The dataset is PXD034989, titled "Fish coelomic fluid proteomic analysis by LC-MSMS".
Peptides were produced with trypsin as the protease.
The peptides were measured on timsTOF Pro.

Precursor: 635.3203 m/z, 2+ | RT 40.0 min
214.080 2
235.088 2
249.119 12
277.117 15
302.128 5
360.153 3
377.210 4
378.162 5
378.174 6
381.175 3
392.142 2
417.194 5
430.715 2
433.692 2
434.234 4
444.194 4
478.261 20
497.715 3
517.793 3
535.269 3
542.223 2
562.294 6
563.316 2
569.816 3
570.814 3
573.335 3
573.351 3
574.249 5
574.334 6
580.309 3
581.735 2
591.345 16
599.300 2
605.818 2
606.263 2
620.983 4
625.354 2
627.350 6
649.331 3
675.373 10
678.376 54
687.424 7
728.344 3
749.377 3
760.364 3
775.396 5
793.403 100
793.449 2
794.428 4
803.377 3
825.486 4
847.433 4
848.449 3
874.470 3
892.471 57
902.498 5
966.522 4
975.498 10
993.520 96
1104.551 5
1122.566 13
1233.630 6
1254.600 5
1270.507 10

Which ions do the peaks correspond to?
* 377.210 = y3 +TTR
* 478.261 = y4 +T
* 591.345 = y5 +I
* 678.376 = y6 +S
* 793.403 = y7 +D
* 892.471 = y8 +V
* 993.520 = y9 +T
* 1122.566 = y10 +E
* 277.117 = b2 +FE
* 378.162 = b3 +T
* 573.335 = y5-H2O
* 775.396 = y7-H2O
* 1104.551 = y10-H2O
* 360.153 = b3-H2O
* 574.249 = b5-H2O
* 417.194 = int. DSIT

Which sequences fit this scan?
* FETVDSITTTR (confidence 0.99)

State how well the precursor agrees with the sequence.
m/z calculated: 635.3197. Resulting error: +0.9 ppm.

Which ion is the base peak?
Peak at m/z 793.403, assigned y7: the last 7 residues (DSITTTR), charge 1+.

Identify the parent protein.
protein-tyrosine-phosphatase (LOC113081672, A0A6P6NK55, Carassius auratus), residues 372 to 382; number of other genes with the same peptide: 53.

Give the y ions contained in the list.
y3, y4, y5, y6, y7, y8, y9 and y10.